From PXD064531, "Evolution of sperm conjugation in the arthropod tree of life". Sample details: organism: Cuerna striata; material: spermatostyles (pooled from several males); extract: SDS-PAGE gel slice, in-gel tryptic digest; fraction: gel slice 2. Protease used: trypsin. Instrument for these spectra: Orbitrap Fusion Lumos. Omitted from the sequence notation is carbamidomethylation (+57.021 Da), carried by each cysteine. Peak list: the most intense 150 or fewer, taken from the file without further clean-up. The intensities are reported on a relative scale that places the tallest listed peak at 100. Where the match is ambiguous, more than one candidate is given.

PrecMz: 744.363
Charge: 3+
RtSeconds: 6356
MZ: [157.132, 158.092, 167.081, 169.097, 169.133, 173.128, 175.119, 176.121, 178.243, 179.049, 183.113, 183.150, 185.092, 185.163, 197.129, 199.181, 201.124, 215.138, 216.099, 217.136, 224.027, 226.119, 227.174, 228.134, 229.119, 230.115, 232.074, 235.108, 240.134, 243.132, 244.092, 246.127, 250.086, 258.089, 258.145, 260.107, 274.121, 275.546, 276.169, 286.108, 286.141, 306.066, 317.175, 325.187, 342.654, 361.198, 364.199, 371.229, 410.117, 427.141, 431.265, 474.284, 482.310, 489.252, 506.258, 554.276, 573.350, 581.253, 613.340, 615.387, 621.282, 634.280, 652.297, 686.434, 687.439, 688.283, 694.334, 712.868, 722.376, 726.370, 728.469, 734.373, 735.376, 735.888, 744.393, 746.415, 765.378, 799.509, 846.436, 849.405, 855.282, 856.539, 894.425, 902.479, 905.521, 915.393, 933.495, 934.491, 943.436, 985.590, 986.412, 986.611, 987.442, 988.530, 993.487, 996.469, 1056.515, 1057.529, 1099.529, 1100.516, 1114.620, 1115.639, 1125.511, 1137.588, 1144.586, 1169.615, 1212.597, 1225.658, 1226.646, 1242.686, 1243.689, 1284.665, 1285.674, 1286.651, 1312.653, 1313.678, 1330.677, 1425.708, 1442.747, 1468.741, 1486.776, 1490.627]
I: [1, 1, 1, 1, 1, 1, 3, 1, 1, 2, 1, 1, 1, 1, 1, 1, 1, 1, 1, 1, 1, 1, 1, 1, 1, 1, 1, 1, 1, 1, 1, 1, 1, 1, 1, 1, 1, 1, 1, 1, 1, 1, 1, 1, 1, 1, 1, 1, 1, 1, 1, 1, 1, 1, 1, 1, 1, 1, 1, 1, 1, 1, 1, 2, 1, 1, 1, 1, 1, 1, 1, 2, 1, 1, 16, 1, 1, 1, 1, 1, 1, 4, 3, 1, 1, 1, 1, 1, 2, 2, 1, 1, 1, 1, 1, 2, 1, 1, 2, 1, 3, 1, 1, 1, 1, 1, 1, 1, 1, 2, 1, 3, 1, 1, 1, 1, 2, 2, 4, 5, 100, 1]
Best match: APPEEQLEVLEFDLDTETR [60%]
Measured neutral mass: 2230.067 Da
Assigned peaks: y1-NH3 (158.092), b2 (169.097), y1 (175.119), y1 M+1 (176.121), y2 (276.169), y4 (506.258), y5 (621.282), b6-H2O (634.280), b6 (652.297), y6 (734.373), y6 M+1 (735.376), b7 (765.378), y7 (849.405), b8 (894.425), b9 (993.487), y8 (996.469), y9 (1125.511)
Probably co-isolated: IMQEEGLLVLWR, 2+, precursor 743.91. Ions: y2 (361.198), y3 (474.284), y4 (573.350), y5 (686.434), y7 (856.539), y9 (1114.620), y10 (1242.686)